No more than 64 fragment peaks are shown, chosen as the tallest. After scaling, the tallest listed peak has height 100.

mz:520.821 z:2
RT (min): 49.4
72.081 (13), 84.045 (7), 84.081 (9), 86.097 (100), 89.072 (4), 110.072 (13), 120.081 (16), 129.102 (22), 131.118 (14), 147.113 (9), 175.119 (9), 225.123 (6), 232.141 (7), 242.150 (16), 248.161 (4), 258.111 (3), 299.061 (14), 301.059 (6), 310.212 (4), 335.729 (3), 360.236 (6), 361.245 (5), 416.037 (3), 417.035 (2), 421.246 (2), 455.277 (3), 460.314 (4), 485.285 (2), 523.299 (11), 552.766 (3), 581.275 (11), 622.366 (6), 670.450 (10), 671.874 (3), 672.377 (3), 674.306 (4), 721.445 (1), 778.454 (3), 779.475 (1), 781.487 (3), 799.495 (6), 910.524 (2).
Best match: LQEPIVLTK - 0.99
PTMs: none | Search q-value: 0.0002 | Source protein: Rho GTPase-activating protein 12 (Arhgap12, Q8C0D4) | Location: 408-416 | Neutral mass: 1039.627 Da
Explained peaks: 86.097 = imm. L/I | 129.102 = y1-H2O | 242.150 = b2 | 72.081 = imm. V | 670.450 = y6 | 84.081 = imm. K-NH3 | 147.113 = y1 | 84.045 = imm. E-H2O | 225.123 = b2-NH3 | 799.495 = y7 | 361.245 = y3 | 310.212 = int(PIV) | 248.161 = y2 | 460.314 = y4 | 781.487 = y7-H2O | 335.729 = y6++ | 258.111 = int(QE) | 455.277 = y8-H2O++ | 910.524 = y8-NH3

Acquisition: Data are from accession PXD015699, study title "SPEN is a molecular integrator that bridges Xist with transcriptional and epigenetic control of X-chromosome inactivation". Species sampled: Mus musculus. Conditions of this sample: material: nuclear extract; extract: GFP-trap immunoprecipitate. Digestion protease: trypsin. Instrument used: Q Exactive HF-X. Fragmentation used: HCD.